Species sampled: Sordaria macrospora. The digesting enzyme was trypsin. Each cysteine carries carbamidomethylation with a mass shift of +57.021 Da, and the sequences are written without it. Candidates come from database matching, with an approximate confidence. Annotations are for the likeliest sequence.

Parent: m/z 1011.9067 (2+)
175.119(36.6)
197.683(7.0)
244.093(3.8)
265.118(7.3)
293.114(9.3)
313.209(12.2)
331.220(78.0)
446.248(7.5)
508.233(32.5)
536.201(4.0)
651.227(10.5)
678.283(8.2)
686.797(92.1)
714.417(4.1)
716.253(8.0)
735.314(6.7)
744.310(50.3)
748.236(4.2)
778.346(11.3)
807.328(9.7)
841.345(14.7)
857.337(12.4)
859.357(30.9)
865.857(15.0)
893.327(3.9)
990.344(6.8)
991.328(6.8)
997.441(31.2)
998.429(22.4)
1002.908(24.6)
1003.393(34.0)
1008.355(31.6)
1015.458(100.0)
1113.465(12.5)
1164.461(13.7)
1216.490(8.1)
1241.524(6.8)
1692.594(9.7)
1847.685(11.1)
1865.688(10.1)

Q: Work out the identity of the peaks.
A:
m/z 175.119: y1 +R
m/z 331.220: y2 +R
m/z 446.248: y3 +D
m/z 1015.458: y8
m/z 508.233: y8 2+
m/z 686.797: y12 2+
m/z 744.310: y13 2+ +D
m/z 865.857: y15 2+ +QD
m/z 293.114: b2 +YE
m/z 536.201: b4 +QD
m/z 651.227: b5 +D
m/z 893.327: b8 +NGA
m/z 1008.355: b9 +D
m/z 1692.594: b15
m/z 313.209: y2-H2O
m/z 778.346: y6-NH3
m/z 997.441: y8-H2O
m/z 998.429: y8-NH3
m/z 1113.465: y9-NH3
m/z 1241.524: y11-NH3
m/z 678.283: y12-NH3 2+
m/z 857.337: y15-NH3 2+
m/z 748.236: b6-NH3
m/z 990.344: b9-H2O
m/z 991.328: b9-NH3
m/z 265.118: a2
m/z 1002.908: prec-H2O 2+
m/z 1003.393: prec-NH3 2+
m/z 244.093: internal QD

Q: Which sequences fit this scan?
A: YEQDDNGADGYGYEDRR
Confidence: 0.99

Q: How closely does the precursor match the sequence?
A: Theory gives m/z 1011.9066; the error is then +0.1 ppm.